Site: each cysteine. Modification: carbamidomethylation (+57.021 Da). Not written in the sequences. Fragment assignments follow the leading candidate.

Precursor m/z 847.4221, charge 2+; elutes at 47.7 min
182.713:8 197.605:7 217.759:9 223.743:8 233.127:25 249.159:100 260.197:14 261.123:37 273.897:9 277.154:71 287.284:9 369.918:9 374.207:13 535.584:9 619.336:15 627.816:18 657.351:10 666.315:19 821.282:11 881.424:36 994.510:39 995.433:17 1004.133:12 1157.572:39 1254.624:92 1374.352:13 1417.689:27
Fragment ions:
- 233.127: internal YP-CO
- 249.159: a2
- 260.197: y2
- 261.123: internal YP
- 277.154: b2
- 374.207: internal IYP
- 627.816: y10++
- 666.315: internal PYLEY
- 881.424: y7
- 994.510: y8
- 1157.572: y9
- 1254.624: y10
- 1417.689: y11
Sequence: YIYPYLEYVDDIK (99%)
Formula: C83H116N14O24 | Theoretical neutral mass: 1692.8287 Da | Precursor error: +0.6 ppm | Backbone bonds with an ion: 6 of 12 | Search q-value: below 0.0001 | Protein match: beta-glucosidase (CTHT_0010430, G0S0L4) | Protein positions: 822-834 | Protein's organism: Chaetomium thermophilum | Precursor neutral mass: 1692.830 Da | Order not fixed by the main ion series: Y1-I2, E7-D11, I12-K13

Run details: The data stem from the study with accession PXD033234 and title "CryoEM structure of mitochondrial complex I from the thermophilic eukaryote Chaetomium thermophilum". Sampled organism(s): Thermochaetoides thermophila. Sample details: material: purified mitochondrial complex I. The digest was prepared with trypsin. Instrument: Orbitrap Fusion Lumos (fragmentation by HCD).